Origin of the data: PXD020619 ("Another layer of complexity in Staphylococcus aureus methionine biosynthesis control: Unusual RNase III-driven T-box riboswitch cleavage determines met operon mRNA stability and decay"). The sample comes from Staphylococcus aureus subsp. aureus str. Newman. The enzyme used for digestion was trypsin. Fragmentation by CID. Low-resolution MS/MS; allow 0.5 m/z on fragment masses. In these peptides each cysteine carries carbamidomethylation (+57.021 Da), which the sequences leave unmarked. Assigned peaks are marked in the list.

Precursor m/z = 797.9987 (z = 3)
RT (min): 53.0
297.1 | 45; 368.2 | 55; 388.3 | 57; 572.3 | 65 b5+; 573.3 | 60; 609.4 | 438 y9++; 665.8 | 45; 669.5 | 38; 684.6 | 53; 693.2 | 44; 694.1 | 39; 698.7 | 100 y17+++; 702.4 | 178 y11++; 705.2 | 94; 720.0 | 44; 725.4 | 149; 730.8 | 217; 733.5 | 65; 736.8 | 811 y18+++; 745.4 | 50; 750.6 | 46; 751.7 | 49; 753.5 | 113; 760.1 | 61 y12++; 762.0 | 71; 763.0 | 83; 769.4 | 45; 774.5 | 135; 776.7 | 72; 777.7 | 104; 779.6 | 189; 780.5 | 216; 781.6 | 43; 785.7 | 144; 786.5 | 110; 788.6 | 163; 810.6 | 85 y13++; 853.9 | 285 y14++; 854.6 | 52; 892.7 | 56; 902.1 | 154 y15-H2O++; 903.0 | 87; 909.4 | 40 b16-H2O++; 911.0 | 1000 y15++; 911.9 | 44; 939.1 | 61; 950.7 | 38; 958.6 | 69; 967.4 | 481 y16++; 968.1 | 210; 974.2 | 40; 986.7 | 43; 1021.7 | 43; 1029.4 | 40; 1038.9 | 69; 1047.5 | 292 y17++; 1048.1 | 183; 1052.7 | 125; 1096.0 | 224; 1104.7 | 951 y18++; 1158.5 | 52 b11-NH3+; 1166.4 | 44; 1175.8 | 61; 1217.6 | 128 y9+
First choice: AINCLNSTDGEPCNECHICK 99%
Mods: only the fixed ones
Chemical formula: C93H150N30O36S4
Mass error: +1.3 ppm
Bond coverage: 9 of 19
Residues whose order the peaks leave open: A1-I2, G10-E11, P12-K20